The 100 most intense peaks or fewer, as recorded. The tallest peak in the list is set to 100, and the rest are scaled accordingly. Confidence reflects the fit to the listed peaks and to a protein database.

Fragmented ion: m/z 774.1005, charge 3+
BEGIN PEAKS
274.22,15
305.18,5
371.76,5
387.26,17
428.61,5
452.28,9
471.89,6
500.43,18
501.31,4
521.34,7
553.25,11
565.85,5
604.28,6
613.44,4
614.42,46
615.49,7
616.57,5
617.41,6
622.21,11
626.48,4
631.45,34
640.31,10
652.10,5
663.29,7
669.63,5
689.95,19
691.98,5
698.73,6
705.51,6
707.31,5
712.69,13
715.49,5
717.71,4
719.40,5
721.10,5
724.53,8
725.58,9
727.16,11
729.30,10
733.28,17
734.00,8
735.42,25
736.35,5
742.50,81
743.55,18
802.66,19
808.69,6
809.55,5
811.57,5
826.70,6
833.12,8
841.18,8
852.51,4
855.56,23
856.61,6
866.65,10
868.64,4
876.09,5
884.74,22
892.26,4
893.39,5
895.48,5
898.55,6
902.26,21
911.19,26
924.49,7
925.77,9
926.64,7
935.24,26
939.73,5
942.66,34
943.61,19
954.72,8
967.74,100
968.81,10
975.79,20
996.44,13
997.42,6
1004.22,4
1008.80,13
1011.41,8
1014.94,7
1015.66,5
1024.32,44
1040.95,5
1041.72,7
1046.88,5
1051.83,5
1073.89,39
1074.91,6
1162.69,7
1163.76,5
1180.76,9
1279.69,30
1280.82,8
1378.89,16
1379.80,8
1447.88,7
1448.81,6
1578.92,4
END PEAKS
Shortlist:
#1 (+27.99)-YIFTSLDKPSVVSLQNLIVR | likely, 80%
#2 something unlisted | long shot, 20%
Precursor neutral mass: 2319.280 Da
Labelled peaks:
y2: 274.22
b2: 305.18
y6^2: 371.76
y3: 387.26
b3: 452.28
y8^2: 471.89
y4: 500.43
y4 M+1: 501.31
y9^2: 521.34
b4: 553.25
y5: 614.42
y5 M+1: 615.49
b11-H2O^2: 631.45
b5: 640.31
b12^2: 689.95
y13^2: 727.16
b13^2: 733.28
b6-H2O: 735.42
b6-H2O M+1: 736.35
y6: 742.50
y6 M+1: 743.55
y15^2: 841.18
y7: 855.56
y7 M+1: 856.61
y16^2: 884.74
b16-H2O^2: 902.26
b16^2: 911.19
y17^2: 935.24
y8: 942.66
y8 M+1: 943.61
b17^2: 967.74
b8: 996.44
b8 M+1: 997.42
y18^2: 1008.80
b18^2: 1024.32
y9: 1041.72
b19^2: 1073.89
b10: 1180.76
b11: 1279.69
b11 M+1: 1280.82
b12: 1378.89
b12 M+1: 1379.80
b14: 1578.92

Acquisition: The study covers Mus musculus and Rattus norvegicus. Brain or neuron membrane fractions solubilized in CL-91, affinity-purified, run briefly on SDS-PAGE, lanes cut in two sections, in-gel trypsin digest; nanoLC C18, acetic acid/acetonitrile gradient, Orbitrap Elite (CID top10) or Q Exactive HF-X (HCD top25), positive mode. Conditions of this sample: material: brain membrane fraction; genotype: NRX3 knockout; treatment: affinity purification with anti-NRX3; method: Orbitrap Elite, CID top10. For digestion, trypsin was used. The fragments were produced by CID. Fragment m/z values are accurate only to about 0.5.